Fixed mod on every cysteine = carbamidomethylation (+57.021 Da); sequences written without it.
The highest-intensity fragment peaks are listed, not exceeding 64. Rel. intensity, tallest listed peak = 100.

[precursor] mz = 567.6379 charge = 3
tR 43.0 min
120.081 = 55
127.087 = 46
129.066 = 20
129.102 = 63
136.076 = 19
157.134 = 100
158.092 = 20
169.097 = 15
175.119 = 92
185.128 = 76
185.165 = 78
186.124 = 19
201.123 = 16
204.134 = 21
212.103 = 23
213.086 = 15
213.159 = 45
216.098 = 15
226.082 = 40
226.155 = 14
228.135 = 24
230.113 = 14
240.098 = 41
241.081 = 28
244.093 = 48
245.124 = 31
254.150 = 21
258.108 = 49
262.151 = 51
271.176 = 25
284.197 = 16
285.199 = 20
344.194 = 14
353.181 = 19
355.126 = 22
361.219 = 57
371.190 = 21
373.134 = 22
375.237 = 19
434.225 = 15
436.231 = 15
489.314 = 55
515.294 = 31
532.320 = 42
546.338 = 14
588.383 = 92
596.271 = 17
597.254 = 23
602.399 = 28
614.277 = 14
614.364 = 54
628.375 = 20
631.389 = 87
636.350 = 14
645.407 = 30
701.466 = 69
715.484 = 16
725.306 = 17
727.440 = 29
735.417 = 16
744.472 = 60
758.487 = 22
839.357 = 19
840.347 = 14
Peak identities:
158.092,y1-NH3
175.119,y1
240.098,b2-NH3
245.124,y2-NH3
262.151,y2
375.237,y3
546.338,y4
628.375,y5-NH3
645.407,y5
758.487,y6
Top candidate: QQSQEENVIVK(carb)LSR (confidence 40%); else none of these (confidence 60%)
Precursor neutral mass: 1699.892 Da

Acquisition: Cleavage enzyme: trypsin. Tandem mass spectra were obtained by HCD.